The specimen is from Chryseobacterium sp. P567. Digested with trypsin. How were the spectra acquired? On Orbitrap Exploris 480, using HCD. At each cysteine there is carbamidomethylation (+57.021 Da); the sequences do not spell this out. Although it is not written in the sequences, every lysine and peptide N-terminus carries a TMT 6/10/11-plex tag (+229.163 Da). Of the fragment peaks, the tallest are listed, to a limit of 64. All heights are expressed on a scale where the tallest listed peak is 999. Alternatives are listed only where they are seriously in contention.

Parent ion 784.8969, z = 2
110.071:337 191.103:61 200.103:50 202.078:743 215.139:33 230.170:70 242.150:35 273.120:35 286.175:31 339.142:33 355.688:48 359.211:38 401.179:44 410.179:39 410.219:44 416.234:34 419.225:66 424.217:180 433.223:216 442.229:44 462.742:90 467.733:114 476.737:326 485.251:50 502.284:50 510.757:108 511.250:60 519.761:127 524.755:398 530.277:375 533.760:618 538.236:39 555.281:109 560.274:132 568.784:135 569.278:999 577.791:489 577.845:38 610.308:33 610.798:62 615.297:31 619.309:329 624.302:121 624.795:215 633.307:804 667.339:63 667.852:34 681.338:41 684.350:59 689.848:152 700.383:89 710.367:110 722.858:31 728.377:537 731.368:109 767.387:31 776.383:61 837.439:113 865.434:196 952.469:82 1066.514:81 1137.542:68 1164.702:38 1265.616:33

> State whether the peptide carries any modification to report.
None to report.

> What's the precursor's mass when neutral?
From (m/z − 1.00728) × 2 we get 1567.779 Da.

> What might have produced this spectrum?
EGNPTHSNAQLTA (0.99)

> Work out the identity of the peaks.
110.071: Imm-H
191.103: y2
200.103: internal AQ
215.139: internal LT
230.170: intact tag
242.150: internal QL
273.120: internal SNA
286.175: y3-18
339.142: internal HSN
359.211: b1
401.179: internal SNAQ
410.179: internal HSNA
416.234: b2
424.217: b6-18^2
433.223: b6^2
467.733: b7-18^2
476.737: b7^2
502.284: a3
524.755: b8-18^2
530.277: b3
533.760: b8^2
560.274: b9-18^2
569.278: b9^2
610.308: b4-17
624.302: b10-18^2
624.795: b10-17^2
633.307: b10^2
681.338: b11-17^2
689.848: b11^2
700.383: a5
710.367: b5-18
728.377: b5
731.368: b12-18^2
776.383: precursor-17^2
837.439: a6
865.434: b6
952.469: b7
1066.514: b8
1137.542: b9
1265.616: b10

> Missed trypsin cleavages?
No site was missed.

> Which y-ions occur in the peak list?
y2.